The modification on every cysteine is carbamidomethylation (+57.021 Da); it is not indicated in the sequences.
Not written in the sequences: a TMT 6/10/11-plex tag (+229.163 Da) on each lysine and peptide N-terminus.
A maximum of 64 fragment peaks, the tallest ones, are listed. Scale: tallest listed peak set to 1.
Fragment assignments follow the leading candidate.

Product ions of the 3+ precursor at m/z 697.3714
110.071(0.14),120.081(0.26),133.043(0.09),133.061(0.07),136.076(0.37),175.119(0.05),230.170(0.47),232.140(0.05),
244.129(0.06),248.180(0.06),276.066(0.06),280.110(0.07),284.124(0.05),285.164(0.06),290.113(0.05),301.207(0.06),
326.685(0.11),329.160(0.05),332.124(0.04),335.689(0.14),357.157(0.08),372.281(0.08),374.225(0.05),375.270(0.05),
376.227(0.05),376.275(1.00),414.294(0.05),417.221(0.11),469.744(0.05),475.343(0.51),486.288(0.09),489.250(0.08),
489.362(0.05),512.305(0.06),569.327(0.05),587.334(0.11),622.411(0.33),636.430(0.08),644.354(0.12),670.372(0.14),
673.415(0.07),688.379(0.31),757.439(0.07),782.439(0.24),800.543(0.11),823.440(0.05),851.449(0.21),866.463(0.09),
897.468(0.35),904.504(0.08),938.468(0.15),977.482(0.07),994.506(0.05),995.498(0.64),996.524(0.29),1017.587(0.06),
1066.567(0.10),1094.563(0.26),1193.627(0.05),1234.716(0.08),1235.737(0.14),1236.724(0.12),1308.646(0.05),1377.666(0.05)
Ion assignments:
120.08 → Imm-F
133.04 → Imm-C(cam)
136.08 → Imm-Y
230.17 → intact tag
244.13 → internal SGV
276.07 → internal DC
301.21 → b1+
376.28 → y1+
475.34 → y2+
486.29 → b3+
569.33 → b4-H2O+
587.33 → b4+
622.41 → y3+
670.37 → b5-H2O+
688.38 → b5+
782.44 → y4+
851.45 → b6+
897.47 → y5+
938.47 → b7+
977.48 → b8-H2O+
995.50 → b8+
996.52 → y6+
1066.57 → a9+
1094.56 → b9+
1193.63 → b10+
1308.65 → b11+
Assignment: AGQTTYSGVVDCFVK
P(correct): 99%
Molecular formula: C87[13C]8H150N20[15N]2O28S
Calculated mass: 2089.0920 Da
Precursor mass error: +0.2 ppm
Share of listed intensity explained: 69%
Stretches of unproven order: G2-Q3

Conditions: Derived from Gallus gallus. Protease used: trypsin. Instrument and fragmentation method: Q Exactive Plus, HCD.